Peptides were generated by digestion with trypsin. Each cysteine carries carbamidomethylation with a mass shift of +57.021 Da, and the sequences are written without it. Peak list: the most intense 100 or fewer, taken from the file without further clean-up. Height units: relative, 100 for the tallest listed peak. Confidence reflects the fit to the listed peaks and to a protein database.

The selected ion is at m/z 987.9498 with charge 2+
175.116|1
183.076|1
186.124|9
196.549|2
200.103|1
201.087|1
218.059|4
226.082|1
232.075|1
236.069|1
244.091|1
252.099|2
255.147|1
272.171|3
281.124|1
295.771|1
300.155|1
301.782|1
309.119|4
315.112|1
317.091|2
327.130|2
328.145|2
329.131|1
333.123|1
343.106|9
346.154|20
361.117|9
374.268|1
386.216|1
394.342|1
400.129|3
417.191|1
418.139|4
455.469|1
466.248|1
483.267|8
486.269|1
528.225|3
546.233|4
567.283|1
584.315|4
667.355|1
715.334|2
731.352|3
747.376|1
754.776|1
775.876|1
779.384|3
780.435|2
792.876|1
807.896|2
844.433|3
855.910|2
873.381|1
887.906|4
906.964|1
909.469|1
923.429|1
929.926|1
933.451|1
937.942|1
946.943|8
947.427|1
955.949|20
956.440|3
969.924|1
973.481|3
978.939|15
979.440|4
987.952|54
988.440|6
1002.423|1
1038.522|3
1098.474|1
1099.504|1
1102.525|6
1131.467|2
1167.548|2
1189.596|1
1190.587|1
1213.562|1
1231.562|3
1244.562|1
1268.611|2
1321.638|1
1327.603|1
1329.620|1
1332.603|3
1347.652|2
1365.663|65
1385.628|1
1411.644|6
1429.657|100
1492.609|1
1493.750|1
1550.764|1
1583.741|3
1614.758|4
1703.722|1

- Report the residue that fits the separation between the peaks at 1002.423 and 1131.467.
  With a residue mass of 129.043, glutamate (E) matches the gap of 129.044.

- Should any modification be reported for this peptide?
  Yes, as follows: oxidation on M12.

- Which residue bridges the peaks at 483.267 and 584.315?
  A residue mass of 101.048, that of threonine (T), matches the observed gap of 101.048.

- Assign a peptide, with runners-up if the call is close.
  EACGKPTEEELM[Oxidation]TPNPR (prob. 0.99)

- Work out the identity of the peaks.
  175.116,y1
272.171,y2
386.216,y3
483.267,y4
584.315,y5
731.352,y6
844.433,y7
973.481,y8
1102.525,y9
1231.562,y10
1332.603,y11
1429.657,y12
715.334,y12^2
779.384,y13^2
1614.758,y14
807.896,y14^2
887.906,y15^2
923.429,y16^2
201.087,b2
361.117,b3
418.139,b4
546.233,b5
873.381,b8
1002.423,b9
1131.467,b10
1244.562,b11
1492.609,b13
1703.722,b15
255.147,y2-NH3
466.248,y4-NH3
567.283,y5-NH3
667.355,y6-CH4SO
780.435,y7-CH4SO
1038.522,y9-CH4SO
1213.562,y10-H2O
1268.611,y11-CH4SO
1365.663,y12-CH4SO
1411.644,y12-H2O
1493.750,y13-CH4SO
855.910,y15-CH4SO^2
183.076,b2-H2O
343.106,b3-H2O
400.129,b4-H2O
528.225,b5-H2O
333.123,a3
955.949,parent-CH4SO^2
978.939,parent-H2O^2
987.952,parent^2
186.124,internal GK
218.059,internal CG
232.075,internal AC
346.154,internal CGK
417.191,internal ACGK
979.440,parent-H2O^2 iso1

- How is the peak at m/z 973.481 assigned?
  Ion y8 is the peak at m/z 973.481: the last 8 residues (ELMTPNPR), charge 1+.

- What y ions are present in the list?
  y1, y2, y3, y4, y5, y6, y7, y8, y9, y10, y11, y12, y13, y14, y15 and y16.

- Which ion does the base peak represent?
  The peak at m/z 1429.657 is the ion y12, which here means the last 12 residues (PTEEELMTPNPR), charge 1+.